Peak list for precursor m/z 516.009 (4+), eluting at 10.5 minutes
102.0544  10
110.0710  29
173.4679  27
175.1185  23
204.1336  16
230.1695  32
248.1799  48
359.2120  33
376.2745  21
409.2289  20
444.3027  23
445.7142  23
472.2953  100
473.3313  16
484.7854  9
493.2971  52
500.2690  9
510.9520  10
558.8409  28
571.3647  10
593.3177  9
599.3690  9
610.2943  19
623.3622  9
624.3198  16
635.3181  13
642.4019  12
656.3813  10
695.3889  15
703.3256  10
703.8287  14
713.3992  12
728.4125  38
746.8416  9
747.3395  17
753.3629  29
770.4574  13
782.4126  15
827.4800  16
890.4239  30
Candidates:
1. (tmt)-ELPSGETEVHENTPHR: 99%
PTMs: a TMT 6/10/11-plex tag on the N-terminus; Formula: C84[13C]4H138N25[15N]O31; Bonds covered: 11 of 15; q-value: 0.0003; Protein's organism: Chaetomium thermophilum; Measured neutral mass: 2060.007 Da; Residues the ladder does not order: T7-V9, N12-T13, P14-H15
Fragment matches: 175.1185 (y1), 409.2289 (y3), 624.3198 (y5), 753.3629 (y6), 890.4239 (y7), 445.7142 (y7(2+)), 610.2943 (y10(2+)), 703.3256 (y12(2+)), 746.8416 (y13(2+)), 359.2120 (b1), 472.2953 (b2), 656.3813 (b4), 713.3992 (b5), 695.3889 (b5-H2O), 444.3027 (a2), 102.0544 (immonium E), 110.0710 (immonium H), 230.1695 (intact tag), 703.8287 (y12(2+)+i), 747.3395 (y13(2+)+i)

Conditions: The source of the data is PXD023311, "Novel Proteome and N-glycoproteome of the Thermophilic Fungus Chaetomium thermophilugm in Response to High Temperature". Sample species: Thermochaetoides thermophila. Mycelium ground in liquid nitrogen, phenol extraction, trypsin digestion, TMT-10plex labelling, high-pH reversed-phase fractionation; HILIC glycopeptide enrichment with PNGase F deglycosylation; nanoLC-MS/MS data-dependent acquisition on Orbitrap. The sample was digested using trypsin. How were the spectra acquired? On Q Exactive Plus, using HCD.